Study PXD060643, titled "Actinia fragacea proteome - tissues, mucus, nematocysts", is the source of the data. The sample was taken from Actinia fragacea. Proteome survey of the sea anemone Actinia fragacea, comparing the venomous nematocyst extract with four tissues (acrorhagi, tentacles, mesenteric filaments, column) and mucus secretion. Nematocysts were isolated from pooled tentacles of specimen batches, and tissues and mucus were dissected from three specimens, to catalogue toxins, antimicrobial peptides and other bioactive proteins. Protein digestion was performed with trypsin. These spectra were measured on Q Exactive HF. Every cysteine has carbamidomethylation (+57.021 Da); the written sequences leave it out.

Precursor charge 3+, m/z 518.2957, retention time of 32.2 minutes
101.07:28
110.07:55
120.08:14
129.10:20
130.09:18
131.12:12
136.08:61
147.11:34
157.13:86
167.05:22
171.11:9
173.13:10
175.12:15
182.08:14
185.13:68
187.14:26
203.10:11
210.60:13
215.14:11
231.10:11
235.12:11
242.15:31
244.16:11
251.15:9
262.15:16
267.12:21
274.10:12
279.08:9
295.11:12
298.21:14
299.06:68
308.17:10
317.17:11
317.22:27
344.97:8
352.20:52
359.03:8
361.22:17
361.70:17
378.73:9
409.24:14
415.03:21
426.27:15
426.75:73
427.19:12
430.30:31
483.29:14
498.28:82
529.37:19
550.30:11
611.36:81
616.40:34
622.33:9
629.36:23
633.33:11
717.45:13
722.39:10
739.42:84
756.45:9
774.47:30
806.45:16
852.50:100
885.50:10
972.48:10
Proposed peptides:
1) TLHPTTQGTSVLGIK 99%
Modifications: none
Molecular formula: C68H117N19O22
Calculated mass: 1551.8621 Da
Mass error: +2.1 ppm
Explained intensity: 28%
Protein match: Proteasome subunit beta (LOC116306406, A0A6P8J431)
Precursor neutral mass: 1551.865 Da
Residues whose order the peaks leave open: T1-L2, P4-T5, T6-Q7, G13-I14
Ions assigned: 101.07 = Imm-Q, 110.07 = Imm-H, 129.10 = y1-H2O, 130.09 = y1-NH3, 147.11 = y1, 187.14 = a2, 215.14 = b2, 317.17 = b6-H2O++, 317.22 = y3, 352.20 = b3, 378.73 = y8-H2O++, 430.30 = y4, 529.37 = y5, 550.30 = b5, 616.40 = y6, 633.33 = b6-H2O, 717.45 = y7, 756.45 = y8-H2O, 774.47 = y8, 885.50 = y9-NH3